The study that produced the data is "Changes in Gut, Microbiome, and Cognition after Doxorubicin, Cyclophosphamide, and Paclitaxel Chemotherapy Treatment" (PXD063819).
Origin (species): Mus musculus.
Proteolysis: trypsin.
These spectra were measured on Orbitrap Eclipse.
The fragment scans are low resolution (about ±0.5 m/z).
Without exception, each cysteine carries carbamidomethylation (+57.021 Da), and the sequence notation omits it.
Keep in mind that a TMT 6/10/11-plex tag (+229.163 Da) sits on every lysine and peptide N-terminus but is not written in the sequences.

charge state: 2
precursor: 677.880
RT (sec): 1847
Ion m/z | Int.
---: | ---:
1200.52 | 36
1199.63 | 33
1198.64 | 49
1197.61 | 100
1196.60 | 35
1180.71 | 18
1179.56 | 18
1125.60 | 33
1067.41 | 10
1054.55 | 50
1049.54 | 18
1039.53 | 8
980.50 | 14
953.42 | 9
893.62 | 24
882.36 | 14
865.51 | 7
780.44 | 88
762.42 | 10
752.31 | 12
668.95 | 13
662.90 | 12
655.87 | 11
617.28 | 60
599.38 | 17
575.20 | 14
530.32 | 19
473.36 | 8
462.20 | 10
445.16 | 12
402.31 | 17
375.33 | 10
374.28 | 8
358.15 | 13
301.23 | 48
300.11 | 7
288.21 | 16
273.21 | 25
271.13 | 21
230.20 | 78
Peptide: ATAGSYISSLR [99%]
PTMs: only the fixed ones; Chemical formula: C56[13C]4H100N15[15N]O19; Calculated monoisotopic mass: 1353.7455 Da; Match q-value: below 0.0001; Source protein: Proteasome subunit beta type-8 (Psmb8, P28063); Taxon: Mus musculus; Order not fixed by the main ion series: none
Peak labels:
271.13: y2-NH3
273.21: a1
288.21: y2
301.23: b1
358.15: y3-NH3
374.28: a2
375.33: y3
402.31: b2
445.16: y4-NH3 or a3
462.20: y4
473.36: b3
530.32: b4
599.38: b5-H2O
617.28: b5
668.95: precursor-H2O^2
762.42: b6-H2O
780.44: b6
882.36: y8
893.62: b7
953.42: y9
980.50: b8
1039.53: a9
1049.54: b9-H2O
1054.55: y10
1180.71: b10